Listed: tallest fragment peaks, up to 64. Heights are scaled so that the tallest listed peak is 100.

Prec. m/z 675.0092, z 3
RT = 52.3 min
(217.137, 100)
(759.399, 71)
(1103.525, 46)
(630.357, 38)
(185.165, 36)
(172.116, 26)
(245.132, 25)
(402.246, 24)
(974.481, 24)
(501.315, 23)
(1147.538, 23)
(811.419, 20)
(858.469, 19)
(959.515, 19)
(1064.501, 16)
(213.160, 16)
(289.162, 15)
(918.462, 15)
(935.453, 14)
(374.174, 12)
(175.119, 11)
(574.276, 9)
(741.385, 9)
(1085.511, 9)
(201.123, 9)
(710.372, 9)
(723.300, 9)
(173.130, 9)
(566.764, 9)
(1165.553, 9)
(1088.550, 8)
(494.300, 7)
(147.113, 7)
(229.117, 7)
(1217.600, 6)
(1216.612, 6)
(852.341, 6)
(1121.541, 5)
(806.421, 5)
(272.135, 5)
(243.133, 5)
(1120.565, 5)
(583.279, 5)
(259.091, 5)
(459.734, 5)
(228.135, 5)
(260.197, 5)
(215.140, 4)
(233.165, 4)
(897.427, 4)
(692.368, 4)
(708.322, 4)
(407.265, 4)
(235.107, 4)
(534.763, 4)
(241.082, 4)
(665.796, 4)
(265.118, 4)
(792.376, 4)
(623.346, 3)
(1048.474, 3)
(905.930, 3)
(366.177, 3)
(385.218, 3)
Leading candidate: VIIDHNNEETVEEVLNR [0.99]
Mods: none
Chemical formula: C85H139N25O32
Share of listed intensity explained: 52%
Precursor neutral mass: 2022.006 Da
Stretches of unproven order: V1-I2, I3-N6
Fragment assignments:
759.399: y6
630.357: y5
185.165: a2
402.246: y3
501.315: y4
1147.538: b10-H2O
858.469: y7
959.515: y8
1064.501: b9
213.160: b2
289.162: y2
935.453: b8
175.119: y1
574.276: b10-H2O^2
741.385: y6-H2O
201.123: internal TV
173.130: internal TV-CO
1165.553: b10
1088.550: y9
229.117: internal ID
1217.600: y10
806.421: b7
272.135: y2-NH3
583.279: b10^2
259.091: internal EE
228.135: internal LN
897.427: y15-NH3^2
692.368: b6
241.082: internal EE-H2O
905.930: y15^2
366.177: internal IDH
385.218: y3-NH3

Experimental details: Species of origin: Maribacter sp. MAR_2009_72. Experimental condition: strain: MAR_2009_72 (DSM 29384); material: cells; medium: HaHa_100V with 0.3 g/L casamino acids; treatment: galactose; dose: 2 g/L; time: harvest at OD600 0.25. The digesting enzyme was trypsin. Instrument: Q Exactive HF, HCD.